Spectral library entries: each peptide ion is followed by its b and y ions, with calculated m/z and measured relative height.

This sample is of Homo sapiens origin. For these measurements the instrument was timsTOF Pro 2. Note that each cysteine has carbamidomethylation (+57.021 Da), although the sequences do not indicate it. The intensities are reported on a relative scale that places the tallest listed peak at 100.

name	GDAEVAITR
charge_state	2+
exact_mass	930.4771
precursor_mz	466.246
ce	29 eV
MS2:
(276.167, 96) (y2);
(373.135, 55) (b4);
(389.251, 31) (y3);
(460.288, 77) (y4);
(559.356, 53) (y5);
(688.399, 38) (y6);
(759.436, 100) (y7)
//

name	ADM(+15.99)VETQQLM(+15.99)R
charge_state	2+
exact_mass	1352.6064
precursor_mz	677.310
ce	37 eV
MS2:
(334.107, 85) (b3);
(433.175, 36) (b4);
(435.238, 51) (y3);
(562.218, 43) (b5);
(563.297, 74) (y4);
(663.265, 11) (b6);
(691.356, 50) (y5);
(792.403, 86) (y6);
(919.383, 100) (b8);
(921.446, 65) (y7);
(1020.514, 73) (y8)
//

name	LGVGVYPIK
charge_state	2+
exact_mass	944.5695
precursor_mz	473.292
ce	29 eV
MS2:
(357.250, 34) (y3);
(520.313, 62) (y4);
(676.403, 100) (y6);
(775.471, 73) (y7);
(832.493, 57) (y8)
//

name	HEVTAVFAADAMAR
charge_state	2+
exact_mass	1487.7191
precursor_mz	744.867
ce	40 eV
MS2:
(448.234, 99) (y4);
(538.262, 100) (b5);
(705.335, 82) (y7);
(852.403, 97) (y8);
(1123.556, 46) (y11);
(1222.625, 53) (y12);
(1351.667, 74) (y13)
//

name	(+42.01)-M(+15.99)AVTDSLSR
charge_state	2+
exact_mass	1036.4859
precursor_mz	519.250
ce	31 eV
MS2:
(375.235, 75) (y3);
(461.206, 100) (b4);
(462.267, 63) (y4);
(577.294, 73) (y5);
(663.265, 27) (b6);
(678.342, 88) (y6);
(777.410, 44) (y7);
(848.447, 79) (y8);
(863.382, 42) (b8)
//

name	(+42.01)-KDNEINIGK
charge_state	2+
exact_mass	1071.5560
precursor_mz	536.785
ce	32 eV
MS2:
(286.140, 41) (b2);
(317.218, 53) (y3);
(529.225, 30) (b4);
(544.345, 100) (y5);
(673.388, 23) (y6);
(756.352, 32) (b6);
(926.458, 47) (b8)
//

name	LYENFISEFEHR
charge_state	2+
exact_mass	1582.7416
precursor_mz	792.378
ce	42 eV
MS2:
(277.155, 50) (b2);
(312.178, 60) (y2);
(406.197, 49) (b3);
(441.220, 19) (y3);
(520.240, 21) (b4);
(588.289, 31) (y4);
(667.309, 65) (b5);
(717.331, 47) (y5);
(780.393, 38) (b6);
(804.363, 100) (y6);
(917.448, 81) (y7);
(996.467, 40) (b8);
(1064.516, 38) (y8);
(1143.536, 27) (b9);
(1178.559, 13) (y9);
(1272.578, 44) (b10);
(1307.601, 33) (y10)
//